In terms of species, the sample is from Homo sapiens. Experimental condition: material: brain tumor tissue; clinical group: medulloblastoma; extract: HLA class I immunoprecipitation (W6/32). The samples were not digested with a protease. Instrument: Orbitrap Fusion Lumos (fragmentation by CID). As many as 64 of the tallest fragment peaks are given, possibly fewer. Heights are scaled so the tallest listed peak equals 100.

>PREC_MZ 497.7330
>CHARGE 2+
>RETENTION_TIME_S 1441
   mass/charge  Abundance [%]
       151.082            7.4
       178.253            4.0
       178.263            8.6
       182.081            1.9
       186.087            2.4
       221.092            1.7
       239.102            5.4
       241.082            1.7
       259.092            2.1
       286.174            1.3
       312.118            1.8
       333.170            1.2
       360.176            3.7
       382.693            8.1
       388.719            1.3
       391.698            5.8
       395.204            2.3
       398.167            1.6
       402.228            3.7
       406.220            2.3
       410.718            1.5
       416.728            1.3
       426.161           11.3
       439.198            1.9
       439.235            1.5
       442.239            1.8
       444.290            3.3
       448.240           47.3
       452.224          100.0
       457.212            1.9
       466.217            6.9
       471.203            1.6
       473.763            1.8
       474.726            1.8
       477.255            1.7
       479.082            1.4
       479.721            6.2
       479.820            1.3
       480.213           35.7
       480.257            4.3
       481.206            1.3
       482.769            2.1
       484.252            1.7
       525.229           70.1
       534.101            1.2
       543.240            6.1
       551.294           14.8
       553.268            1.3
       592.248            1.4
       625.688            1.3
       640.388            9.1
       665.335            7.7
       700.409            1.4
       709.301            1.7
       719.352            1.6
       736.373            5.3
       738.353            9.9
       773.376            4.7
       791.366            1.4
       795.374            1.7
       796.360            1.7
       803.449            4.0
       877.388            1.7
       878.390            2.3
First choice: EEANVGRGY
Probability correct: 99%
Monoisotopic mass: 993.4516 Da
Intensity explained: 56%
Bond coverage: 7 of 8
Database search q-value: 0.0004
Protein match: DDB1- and CUL4-associated factor 10 (DCAF10, Q5QP82)
Species: Homo sapiens
Neutral mass: 993.451 Da
Annotated peaks: y1 (182.08); internal AN (186.09); y2-18 (221.09); y2 (239.10); b2-18 (241.08); b2 (259.09); b3-18 (312.12); y6^2 (333.17); y7-17^2 (360.18); y3 (395.20); b4-18 (426.16); y4 (452.22); b5-18 (525.23); b5 (543.24); y5 (551.29); y6 (665.34); y7-17 (719.35); y7 (736.37); b7-18 (738.35); b8-18 (795.37); b8-17 (796.36)